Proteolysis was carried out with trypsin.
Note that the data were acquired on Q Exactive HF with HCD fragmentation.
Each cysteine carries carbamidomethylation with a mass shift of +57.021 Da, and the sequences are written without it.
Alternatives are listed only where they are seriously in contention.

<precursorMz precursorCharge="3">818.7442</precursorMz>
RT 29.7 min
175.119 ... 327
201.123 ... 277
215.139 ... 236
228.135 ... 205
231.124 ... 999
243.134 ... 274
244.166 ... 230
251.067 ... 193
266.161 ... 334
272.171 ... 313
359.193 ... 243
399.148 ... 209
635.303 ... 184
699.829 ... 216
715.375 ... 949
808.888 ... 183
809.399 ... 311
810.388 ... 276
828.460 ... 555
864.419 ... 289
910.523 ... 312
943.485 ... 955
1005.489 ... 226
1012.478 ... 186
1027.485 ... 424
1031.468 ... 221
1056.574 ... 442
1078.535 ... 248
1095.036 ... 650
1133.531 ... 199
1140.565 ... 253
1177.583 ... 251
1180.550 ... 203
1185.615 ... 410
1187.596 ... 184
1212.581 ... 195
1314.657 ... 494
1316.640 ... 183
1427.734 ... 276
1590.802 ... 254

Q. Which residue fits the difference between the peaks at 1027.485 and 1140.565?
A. The interval measures 113.080 and matches leucine or isoleucine (L/I), residue mass 113.084.

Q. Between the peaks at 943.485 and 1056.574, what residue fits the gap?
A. Delta = 113.089; match: leucine or isoleucine (L/I) (residue mass 113.084).

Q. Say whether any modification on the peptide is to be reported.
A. No.

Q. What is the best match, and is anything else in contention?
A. KHPDADSLYLEEIDIGEEKPR (high, 99%)

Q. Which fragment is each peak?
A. 175.119 = y1; 201.123 = internal-SL; 215.139 = internal-LE-CO; 243.134 = internal-LE; 266.161 = b2; 272.171 = y2; 399.148 = internal-PDAD; 635.303 = b11²⁺; 699.829 = b12²⁺; 715.375 = y6; 828.460 = y7; 864.419 = b8; 943.485 = y8; 1027.485 = b9; 1056.574 = y9; 1095.036 = y19²⁺; 1140.565 = b10; 1185.615 = y10; 1314.657 = y11; 1427.734 = y12; 1590.802 = y13

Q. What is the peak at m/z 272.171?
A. At m/z 272.171: y2, corresponding to the last 2 residues (PR), charge 1+.

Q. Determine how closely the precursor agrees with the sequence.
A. The mass error is +1.4 ppm, as the calculated m/z is 818.7431.